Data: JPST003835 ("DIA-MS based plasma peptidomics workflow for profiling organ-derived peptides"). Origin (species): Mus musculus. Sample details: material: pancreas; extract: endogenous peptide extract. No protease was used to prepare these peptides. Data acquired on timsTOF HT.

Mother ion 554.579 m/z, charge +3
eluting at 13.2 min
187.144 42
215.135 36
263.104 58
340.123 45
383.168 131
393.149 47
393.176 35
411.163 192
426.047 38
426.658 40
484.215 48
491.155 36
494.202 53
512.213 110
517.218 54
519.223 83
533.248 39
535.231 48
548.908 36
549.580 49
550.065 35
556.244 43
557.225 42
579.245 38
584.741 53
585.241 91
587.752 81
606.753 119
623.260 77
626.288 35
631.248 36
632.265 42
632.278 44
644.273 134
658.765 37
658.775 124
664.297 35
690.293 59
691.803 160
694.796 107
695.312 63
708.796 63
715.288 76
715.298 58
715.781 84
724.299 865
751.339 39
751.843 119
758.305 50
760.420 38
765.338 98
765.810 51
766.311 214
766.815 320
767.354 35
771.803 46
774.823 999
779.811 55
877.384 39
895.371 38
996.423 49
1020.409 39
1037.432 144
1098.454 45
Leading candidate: LTADSHPSYHTDGFN
Assignment confidence: high
Matched intensity: 59% | Cleavages seen: 7 of 14 | Source protein: DnaJ homolog subfamily C member 5 (Dnajc5, P60904) | Location: 184-198 | Precursor neutral mass: 1660.715 Da
Peak identities:
m/z 187.144: a2
m/z 263.104: y2-NH3
m/z 340.123: DSH internal
m/z 411.163: ADSH internal
m/z 519.223: y9^2+
m/z 548.908: p-NH3^3+
m/z 579.245: y10-NH3^2+
m/z 587.752: y10^2+
m/z 690.293: y6
m/z 691.803: b13^2+
m/z 715.288: y13-H2O^2+
m/z 715.781: y13-NH3^2+
m/z 724.299: y13^2+
m/z 765.338: b14^2+
m/z 765.810: y14-H2O^2+
m/z 766.311: y14-NH3^2+
m/z 766.815: y14-NH3^2+ 13C
m/z 774.823: y14^2+
m/z 1020.409: y9-NH3
m/z 1037.432: y9